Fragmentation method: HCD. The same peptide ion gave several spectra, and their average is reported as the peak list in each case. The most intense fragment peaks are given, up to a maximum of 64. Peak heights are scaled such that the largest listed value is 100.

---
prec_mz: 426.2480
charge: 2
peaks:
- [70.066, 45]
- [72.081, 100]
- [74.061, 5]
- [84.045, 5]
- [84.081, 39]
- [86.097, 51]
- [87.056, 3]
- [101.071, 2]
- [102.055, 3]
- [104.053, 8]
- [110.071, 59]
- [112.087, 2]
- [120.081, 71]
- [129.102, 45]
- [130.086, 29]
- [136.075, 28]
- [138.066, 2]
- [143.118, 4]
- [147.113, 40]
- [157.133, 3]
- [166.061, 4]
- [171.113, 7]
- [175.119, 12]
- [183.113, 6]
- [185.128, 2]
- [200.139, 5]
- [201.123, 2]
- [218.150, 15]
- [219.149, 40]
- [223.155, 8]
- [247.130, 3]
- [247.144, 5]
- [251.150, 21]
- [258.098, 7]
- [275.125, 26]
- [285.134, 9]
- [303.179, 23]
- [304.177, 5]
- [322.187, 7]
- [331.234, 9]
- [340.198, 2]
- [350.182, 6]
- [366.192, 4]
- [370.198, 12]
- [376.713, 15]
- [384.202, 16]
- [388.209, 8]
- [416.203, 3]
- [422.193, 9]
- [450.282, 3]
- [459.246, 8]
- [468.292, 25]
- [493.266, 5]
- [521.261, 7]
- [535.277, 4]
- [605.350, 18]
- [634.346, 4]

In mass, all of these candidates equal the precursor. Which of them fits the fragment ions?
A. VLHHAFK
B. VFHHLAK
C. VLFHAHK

The answer is VFHHLAK, option B. Matched ions (b and y): 2 for A, 11 for B and 2 for C.

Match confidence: near certain
Fragment matches: imm. V (72.081), imm. F (120.081), imm. H (110.071), imm. L/I (86.097), y1-H2O (129.102), a2 (219.149), y1 (147.113), imm. K-NH3 (84.081), y1-NH3 (130.086), int(HH) (275.125), y4 (468.292), y5++ (303.179), int(HL) (251.150), y5 (605.350), b3 (384.202), y6++ (376.713), y2 (218.150), int(FHH) (422.193), int(FH) (285.134), y3 (331.234), int(HHLA) (459.246), int(HHL) (388.209), int(HL-CO) (223.155), b4 (521.261), int(HLA) (322.187), a4 (493.266), y2-H2O (200.139), b2 (247.144), b5 (634.346), b3-H2O (366.192), int(FHHL) (535.277), int(HH-CO) (247.130), y4-H2O (450.282), int(LA-CO) (157.133), y2-NH3 (201.123), int(LA) (185.128)